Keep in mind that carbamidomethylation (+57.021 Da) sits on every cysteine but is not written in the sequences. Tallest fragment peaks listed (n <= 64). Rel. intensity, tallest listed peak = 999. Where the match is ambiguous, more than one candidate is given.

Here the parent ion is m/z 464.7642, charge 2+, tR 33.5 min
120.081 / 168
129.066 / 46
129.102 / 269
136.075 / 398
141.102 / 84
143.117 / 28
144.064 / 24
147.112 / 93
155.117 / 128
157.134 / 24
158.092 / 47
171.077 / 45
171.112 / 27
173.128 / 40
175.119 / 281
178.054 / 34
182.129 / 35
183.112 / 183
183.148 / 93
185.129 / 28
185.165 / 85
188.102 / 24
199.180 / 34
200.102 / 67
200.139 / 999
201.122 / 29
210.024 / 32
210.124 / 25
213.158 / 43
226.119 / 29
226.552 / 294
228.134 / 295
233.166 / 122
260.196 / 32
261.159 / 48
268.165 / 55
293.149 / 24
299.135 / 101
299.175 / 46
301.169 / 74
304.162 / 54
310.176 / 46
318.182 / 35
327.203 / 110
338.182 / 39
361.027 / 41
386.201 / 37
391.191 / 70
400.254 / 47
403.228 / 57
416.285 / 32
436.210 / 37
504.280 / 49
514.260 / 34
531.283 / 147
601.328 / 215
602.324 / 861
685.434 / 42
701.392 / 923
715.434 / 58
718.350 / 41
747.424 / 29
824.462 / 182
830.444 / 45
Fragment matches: 143.12 = internal VA-CO, 158.09 = y1-NH3, 171.11 = internal VA, 175.12 = y1, 185.17 = internal LV-CO, 200.10 = internal AQ, 200.14 = a2, 210.12 = b2-H2O, 213.16 = internal LV, 228.13 = b2, 304.16 = y2, 310.18 = b3-NH3, 327.20 = b3, 386.20 = y3-NH3, 403.23 = y3, 514.26 = y4-NH3, 531.28 = y4, 602.32 = y5, 701.39 = y6
Proposed sequence: NLVAQVER, probability 0.99
PTMs: none
Molecular formula: C39H69N13O13
Explained intensity: 54%
Cleavages seen: 6 of 7
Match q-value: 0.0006
Taxon: Fervidobacterium changbaicum
Precursor neutral mass: 927.514 Da

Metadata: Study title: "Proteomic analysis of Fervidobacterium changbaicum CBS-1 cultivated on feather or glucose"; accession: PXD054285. The sample material stems from Fervidobacterium changbaicum. Sample details: strain: CBS-1; genome: CP026721. The enzyme used for digestion was trypsin. Data acquired on Orbitrap Exploris 480.